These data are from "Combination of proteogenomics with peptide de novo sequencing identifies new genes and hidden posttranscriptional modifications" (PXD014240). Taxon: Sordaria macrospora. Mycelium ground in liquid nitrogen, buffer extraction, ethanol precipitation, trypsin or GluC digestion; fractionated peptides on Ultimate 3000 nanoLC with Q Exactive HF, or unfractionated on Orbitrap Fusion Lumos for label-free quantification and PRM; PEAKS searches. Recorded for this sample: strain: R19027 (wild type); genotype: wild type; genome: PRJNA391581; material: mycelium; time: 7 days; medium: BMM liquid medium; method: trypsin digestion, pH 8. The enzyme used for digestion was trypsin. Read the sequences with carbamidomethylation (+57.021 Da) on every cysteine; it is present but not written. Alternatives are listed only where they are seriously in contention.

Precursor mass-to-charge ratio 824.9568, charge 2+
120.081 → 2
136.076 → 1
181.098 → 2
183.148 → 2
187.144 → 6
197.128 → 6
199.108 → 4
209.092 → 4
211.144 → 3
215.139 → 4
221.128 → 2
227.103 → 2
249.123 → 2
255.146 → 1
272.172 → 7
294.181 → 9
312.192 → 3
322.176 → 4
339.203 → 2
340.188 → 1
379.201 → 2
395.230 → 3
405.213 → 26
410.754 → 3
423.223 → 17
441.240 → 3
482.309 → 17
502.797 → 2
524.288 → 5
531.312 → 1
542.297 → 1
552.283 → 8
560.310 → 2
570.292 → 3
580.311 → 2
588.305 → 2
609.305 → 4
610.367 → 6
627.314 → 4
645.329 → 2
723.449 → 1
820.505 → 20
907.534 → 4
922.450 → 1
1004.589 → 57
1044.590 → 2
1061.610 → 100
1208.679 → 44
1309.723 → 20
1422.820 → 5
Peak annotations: imm(F) 120.081 | internal-PL-CO 183.148 | internal-LT-CO 187.144 | internal-LT-H2O 197.128 | a2 199.108 | b2-H2O 209.092 | internal-PL 211.144 | internal-LT 215.139 | internal-TF-CO 221.128 | b2 227.103 | internal-TF 249.123 | y2-NH3 255.146 | y2 272.172 | a3 312.192 | b3-H2O 322.176 | internal-PIQ 339.203 | b3 340.188 | internal-PSPI 395.230 | y7++ 410.754 | b4-H2O 423.223 | b4 441.240 | y4 482.309 | y9++ 502.797 | y10++ 531.312 | a5 560.310 | b5-H2O 570.292 | b5 588.305 | y5 610.367 | b6-H2O 627.314 | b6 645.329 | y6 723.449 | y7 820.505 | y8 907.534 | y9 1004.589 | y10-NH3 1044.590 | y10 1061.610 | y11 1208.679 | y12 1309.723 | y13 1422.820
Peptide call: EPLTFGPSPIQPLPR
Estimated probability: 99%
Could also be: none close
Modified residues: none; Formula: C77H121N19O21; Mass error: +0.4 ppm; Intensity explained: 86%; Cleavages seen: 11 of 14; Source protein: Tryptophan synthase beta chain-like PALP domain-containing protein (SMACR_08345, A0A8S8ZM86); Protein positions: 16-30; Neutral mass: 1647.899 Da; Residues the ladder does not order: E1-P2, P12-L13, P14-R15